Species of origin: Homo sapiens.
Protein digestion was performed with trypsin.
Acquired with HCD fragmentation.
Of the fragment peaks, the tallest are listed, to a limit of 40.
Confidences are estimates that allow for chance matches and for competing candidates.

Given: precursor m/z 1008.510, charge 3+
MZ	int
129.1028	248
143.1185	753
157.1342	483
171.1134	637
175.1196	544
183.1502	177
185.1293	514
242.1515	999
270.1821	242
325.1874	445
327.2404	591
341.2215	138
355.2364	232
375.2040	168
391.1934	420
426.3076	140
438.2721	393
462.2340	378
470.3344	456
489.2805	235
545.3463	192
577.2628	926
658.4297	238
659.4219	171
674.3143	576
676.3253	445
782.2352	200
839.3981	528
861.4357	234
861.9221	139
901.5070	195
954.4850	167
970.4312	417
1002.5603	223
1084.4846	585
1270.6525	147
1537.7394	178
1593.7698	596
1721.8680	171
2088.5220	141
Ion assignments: 175.1196 = y1, 391.1934 = y3, 577.2628 = y5, 676.3253 = y6, 839.3981 = y7, 970.4312 = y8, 1084.4846 = y9, 1593.7698 = y14, 1721.8680 = y15, 861.4357 = y15(2+), 954.4850 = y17(2+), 171.1134 = b2, 242.1515 = b3, 143.1185 = a2, 341.2215 = LLN internal, 375.2040 = LNF internal, 462.2340 = NFIS internal
ID: AVANESGLNFISVKGPELLNMYVGESER, highly likely, 90%
PTMs: none
Explained intensity: 55%
Backbone bonds with an ion: 12 of 27
Protein match: Nuclear valosin-containing protein-like (NVL, O15381)
Position in protein: 634-661
Species: Homo sapiens